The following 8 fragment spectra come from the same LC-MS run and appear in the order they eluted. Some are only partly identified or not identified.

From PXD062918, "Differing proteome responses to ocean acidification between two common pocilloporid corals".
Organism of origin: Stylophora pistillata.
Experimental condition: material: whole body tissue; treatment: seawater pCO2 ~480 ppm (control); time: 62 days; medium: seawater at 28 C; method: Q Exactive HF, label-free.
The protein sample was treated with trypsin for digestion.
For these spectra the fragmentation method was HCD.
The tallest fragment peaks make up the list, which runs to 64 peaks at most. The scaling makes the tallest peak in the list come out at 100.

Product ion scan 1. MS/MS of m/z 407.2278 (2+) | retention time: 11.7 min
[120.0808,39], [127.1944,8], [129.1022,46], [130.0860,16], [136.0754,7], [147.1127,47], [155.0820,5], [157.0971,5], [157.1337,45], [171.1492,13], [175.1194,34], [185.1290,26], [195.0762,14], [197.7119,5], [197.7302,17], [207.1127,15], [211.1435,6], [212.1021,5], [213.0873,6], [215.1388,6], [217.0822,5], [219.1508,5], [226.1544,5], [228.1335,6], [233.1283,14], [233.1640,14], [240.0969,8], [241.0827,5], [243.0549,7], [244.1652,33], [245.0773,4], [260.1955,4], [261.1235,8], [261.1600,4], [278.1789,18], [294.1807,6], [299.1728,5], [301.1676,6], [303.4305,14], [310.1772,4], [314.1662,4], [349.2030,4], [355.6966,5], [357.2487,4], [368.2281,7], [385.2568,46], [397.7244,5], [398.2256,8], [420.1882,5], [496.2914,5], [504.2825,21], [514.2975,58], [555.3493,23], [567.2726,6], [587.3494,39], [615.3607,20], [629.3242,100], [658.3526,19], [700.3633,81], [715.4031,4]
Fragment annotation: nothing assigned
Putative peptide: no confident match

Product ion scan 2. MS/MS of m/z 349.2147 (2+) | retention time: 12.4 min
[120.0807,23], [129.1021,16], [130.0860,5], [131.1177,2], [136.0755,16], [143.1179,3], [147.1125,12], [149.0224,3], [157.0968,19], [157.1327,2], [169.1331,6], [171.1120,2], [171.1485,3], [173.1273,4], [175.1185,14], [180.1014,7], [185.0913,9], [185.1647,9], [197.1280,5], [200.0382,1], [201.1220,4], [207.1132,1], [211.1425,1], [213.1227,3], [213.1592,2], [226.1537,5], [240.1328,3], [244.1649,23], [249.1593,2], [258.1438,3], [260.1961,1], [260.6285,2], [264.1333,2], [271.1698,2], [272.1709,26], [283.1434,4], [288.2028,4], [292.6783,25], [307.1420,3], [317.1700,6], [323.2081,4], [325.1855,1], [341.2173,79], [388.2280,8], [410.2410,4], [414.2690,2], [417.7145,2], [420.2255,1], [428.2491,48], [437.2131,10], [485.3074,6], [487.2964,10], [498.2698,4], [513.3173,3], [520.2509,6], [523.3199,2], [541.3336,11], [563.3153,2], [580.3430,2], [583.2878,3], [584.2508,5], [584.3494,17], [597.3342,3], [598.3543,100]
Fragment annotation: y1+ +K (147.11); y2+ +P (244.16); y3+ +P (341.22); y4+ +S (428.25); y5+ +I (541.33); y5++ (271.17); y6+ +G (598.35); b2+ +VG (157.10); y1-NH3+ (130.09); y2-H2O+ (226.15); y3-H2O+ (323.21); y4-H2O+ (410.24); y5-H2O+ (523.32); y6-H2O+ (580.34); a2+ (129.10); internal-GI-CO (143.12); internal-GI (171.11); internal-IS-CO (173.13); internal-SP (185.09); internal-IS (201.12); internal-GIS-H2O (240.13); internal-GIS (258.14)
Putative peptide: VGISPPK
Confidence: confident
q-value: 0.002

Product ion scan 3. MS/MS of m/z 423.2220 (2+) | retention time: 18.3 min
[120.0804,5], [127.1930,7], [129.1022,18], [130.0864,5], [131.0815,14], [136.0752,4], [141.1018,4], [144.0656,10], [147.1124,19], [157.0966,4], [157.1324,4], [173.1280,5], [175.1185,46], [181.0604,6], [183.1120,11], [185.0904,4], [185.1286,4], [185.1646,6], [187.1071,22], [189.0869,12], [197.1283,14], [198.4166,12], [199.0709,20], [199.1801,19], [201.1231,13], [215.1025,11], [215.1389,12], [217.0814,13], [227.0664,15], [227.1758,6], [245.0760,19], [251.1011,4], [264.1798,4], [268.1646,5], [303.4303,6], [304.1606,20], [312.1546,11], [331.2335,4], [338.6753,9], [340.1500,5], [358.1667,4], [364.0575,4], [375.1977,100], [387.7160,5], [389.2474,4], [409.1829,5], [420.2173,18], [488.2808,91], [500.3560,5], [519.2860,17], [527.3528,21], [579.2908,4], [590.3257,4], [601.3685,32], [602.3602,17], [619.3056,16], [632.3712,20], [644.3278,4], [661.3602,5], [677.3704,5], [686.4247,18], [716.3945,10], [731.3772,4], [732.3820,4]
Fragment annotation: y1+ +R (175.12); y2+ +E (304.16); y3+ +A (375.20); y4+ +L (488.28); y5+ +I (601.37); y6+ +D (716.39); b2+ +ED (245.08); b2-H2O+ (227.07); b3-H2O+ (340.15); a2+ (217.08); internal-LA-CO (157.13); internal-LA (185.13); internal-IL-CO (199.18); internal-IL (227.18)
Putative peptide: EDILAER
Confidence: fairly confident
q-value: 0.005

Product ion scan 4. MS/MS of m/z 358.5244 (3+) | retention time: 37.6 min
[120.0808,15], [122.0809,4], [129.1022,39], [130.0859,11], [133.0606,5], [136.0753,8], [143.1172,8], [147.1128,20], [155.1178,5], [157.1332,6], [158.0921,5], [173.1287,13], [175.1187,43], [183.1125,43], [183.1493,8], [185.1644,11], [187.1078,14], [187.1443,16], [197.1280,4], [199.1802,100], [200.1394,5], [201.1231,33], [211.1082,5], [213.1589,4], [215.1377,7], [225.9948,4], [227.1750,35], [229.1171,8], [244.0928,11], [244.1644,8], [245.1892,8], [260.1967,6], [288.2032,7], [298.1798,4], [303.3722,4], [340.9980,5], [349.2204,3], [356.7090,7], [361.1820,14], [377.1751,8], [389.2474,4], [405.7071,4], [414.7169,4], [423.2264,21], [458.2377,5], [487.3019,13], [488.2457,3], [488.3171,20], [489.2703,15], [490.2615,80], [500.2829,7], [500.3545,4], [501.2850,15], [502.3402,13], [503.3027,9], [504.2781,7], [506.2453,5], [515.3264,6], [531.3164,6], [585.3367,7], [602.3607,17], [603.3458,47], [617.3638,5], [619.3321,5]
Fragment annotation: y1+ +R (175.12); y2+ +I (288.20); y3+ +T (389.25); y4+ +V (488.32); y5+ +N (602.36); y7++ +NE (423.23); b2+ +DL (229.12); y1-NH3+ (158.09); y5-NH3+ (585.34); y7-NH3++ (414.72); b2-H2O+ (211.11); a2+ (201.12)
Putative peptide: DLNENVTIR
Confidence: fairly confident
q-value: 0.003

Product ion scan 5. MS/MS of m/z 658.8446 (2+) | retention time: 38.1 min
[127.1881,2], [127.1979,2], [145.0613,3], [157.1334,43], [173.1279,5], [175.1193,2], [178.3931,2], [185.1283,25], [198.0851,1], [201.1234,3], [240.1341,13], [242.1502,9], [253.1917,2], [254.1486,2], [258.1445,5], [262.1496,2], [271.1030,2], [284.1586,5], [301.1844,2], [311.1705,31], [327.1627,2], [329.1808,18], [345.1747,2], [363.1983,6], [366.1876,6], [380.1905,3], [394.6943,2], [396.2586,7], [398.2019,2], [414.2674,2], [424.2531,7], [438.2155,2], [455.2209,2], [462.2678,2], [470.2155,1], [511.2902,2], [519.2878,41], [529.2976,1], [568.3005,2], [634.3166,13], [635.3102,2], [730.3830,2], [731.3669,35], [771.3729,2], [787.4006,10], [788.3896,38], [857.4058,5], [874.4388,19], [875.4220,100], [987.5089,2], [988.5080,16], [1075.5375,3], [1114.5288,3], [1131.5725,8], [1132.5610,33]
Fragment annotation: nothing assigned
Putative peptide: not identified

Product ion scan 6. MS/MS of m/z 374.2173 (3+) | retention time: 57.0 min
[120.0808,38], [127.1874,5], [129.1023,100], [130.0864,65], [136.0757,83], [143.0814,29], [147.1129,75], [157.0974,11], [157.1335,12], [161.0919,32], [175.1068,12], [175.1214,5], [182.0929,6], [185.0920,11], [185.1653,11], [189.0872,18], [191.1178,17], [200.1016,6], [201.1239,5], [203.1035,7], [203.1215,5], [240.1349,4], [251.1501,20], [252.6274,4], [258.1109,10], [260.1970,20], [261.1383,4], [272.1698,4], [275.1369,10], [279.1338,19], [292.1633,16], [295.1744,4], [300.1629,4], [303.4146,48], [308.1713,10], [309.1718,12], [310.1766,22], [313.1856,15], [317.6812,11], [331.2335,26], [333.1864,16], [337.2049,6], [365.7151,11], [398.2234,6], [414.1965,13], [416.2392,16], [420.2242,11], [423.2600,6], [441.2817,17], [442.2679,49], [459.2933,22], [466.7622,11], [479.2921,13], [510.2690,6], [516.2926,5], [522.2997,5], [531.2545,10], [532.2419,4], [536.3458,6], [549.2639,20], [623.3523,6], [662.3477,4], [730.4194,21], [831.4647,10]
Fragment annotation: nothing assigned
Putative peptide: no reliable match

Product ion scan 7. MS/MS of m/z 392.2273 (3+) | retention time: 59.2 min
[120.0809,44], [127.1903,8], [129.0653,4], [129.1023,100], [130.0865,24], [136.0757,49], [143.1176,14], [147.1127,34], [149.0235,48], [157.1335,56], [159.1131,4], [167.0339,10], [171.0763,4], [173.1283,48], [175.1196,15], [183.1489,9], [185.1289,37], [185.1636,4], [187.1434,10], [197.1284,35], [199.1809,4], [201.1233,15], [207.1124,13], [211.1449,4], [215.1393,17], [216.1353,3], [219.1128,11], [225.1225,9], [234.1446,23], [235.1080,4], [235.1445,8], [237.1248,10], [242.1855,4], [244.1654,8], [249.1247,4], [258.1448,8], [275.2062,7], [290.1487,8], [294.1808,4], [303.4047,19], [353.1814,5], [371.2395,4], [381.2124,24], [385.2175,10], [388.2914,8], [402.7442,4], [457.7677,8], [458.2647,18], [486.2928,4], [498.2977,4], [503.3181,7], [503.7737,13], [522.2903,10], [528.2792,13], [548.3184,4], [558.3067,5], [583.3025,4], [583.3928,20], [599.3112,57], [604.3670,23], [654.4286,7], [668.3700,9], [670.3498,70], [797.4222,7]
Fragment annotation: nothing assigned
Putative peptide: none found

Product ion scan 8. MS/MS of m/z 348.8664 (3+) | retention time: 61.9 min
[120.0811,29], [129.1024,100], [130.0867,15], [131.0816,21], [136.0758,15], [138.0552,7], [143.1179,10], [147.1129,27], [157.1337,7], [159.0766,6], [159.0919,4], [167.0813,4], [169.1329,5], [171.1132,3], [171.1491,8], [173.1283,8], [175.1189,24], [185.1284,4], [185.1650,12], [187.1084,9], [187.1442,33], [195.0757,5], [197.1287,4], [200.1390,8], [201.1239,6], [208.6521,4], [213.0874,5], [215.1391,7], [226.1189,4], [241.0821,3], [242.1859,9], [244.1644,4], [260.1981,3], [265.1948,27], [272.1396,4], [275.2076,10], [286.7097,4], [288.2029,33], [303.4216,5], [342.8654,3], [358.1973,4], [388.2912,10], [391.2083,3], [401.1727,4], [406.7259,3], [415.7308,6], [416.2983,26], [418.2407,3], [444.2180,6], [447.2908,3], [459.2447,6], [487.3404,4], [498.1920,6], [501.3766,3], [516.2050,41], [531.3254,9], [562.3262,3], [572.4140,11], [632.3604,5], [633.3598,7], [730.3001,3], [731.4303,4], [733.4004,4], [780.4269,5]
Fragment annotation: nothing assigned
Putative peptide: none found